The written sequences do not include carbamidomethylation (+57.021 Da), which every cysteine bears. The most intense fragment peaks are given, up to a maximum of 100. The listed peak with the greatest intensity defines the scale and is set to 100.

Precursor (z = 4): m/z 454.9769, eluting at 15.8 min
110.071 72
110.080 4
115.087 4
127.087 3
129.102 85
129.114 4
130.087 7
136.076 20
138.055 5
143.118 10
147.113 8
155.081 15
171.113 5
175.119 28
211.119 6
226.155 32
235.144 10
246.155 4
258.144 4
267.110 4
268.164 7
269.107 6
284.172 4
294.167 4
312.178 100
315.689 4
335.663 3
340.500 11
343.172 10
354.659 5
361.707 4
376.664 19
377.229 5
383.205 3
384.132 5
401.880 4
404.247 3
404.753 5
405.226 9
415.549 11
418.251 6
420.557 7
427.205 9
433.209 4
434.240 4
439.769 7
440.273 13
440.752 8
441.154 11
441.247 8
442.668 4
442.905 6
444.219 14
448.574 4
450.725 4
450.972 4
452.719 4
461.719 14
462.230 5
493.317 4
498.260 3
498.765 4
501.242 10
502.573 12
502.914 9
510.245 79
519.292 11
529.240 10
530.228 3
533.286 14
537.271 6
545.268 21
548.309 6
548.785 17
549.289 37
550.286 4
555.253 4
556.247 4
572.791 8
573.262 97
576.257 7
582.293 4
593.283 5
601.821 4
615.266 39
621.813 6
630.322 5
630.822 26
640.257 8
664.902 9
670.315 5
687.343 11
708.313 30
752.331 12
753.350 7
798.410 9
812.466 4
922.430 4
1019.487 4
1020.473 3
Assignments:
175.119,y1
312.178,y2
427.205,y3
615.266,y5
752.331,y6
376.664,y6^2
433.209,y7^2
922.430,y8
461.719,y8^2
1019.487,y9
510.245,y9^2
340.500,y9^3
415.549,y11^3
687.343,y12^2
343.172,b3
444.219,b4
573.262,b5
670.315,b6
335.663,b6^2
798.410,b7
533.286,b10^2
601.821,b11^2
630.322,b12^2
420.557,b12^3
502.573,b14^3
294.167,y2-H2O
452.719,y8-H2O^2
501.242,y9-H2O^2
211.119,b2-NH3
555.253,b5-H2O
621.813,b12-NH3^2
545.268,a5
450.725,precursor-NH3^4
127.087,internal-PG-CO
143.118,internal-GL-CO
155.081,internal-PG
171.113,internal-GL
226.155,internal-PK
268.164,internal-PGL
384.132,internal-MDH
405.226,internal-PGLH
441.154,internal-HGMD
593.283,internal-PGLHGM
110.071,imm. H
129.114,imm. R
450.972,precursor-NH3^4 M+1
Peptide call: ARDTEPKPGLHGMDHR (0.99)
Error: -0.7 ppm
Matched intensity: 61%
Cleavages seen: 13 of 15
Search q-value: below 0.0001
Protein: IQ motif and SEC7 domain-containing protein 1 (Iqsec1, Q8R0S2)
Neutral mass: 1815.878 Da
Residues whose order the peaks leave open: A1-D3

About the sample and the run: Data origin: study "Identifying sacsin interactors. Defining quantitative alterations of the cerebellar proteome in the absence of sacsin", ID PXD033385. Organisms in this study: Homo sapiens and Mus musculus. Digestion enzyme: trypsin. The technique used to fragment the peptides was HCD.